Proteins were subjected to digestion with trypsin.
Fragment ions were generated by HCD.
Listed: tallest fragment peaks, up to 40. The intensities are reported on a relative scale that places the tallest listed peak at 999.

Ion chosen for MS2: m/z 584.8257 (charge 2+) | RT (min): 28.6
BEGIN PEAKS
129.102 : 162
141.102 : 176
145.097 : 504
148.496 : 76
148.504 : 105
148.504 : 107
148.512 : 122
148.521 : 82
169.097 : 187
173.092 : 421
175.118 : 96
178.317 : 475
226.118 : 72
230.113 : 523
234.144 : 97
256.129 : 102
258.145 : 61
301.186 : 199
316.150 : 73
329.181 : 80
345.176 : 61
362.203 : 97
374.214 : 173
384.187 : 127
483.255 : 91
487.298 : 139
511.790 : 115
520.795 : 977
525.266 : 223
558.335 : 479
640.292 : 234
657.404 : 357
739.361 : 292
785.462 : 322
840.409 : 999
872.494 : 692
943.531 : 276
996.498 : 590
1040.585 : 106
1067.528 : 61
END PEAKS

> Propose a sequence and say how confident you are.
* GAPASQVALAQR (confident)

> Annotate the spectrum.
175.118 y1, 226.118 b3, 256.129 int(PAS), 374.214 y3, 384.187 b5, 483.255 int(PASQV), 487.298 y4, 511.790 y10-H2O²⁺, 520.795 y10²⁺, 558.335 y5, 657.404 y6, 785.462 y7, 872.494 y8, 943.531 y9, 1040.585 y10
Probably mixed in: TAGVTVDYQSK [z=2] - 173.092 b2, 230.113 b3, 234.144 y2, 329.181 b4, 362.203 y3, 525.266 y4, 640.292 y5, 739.361 y6, 840.409 y7, 996.498 y9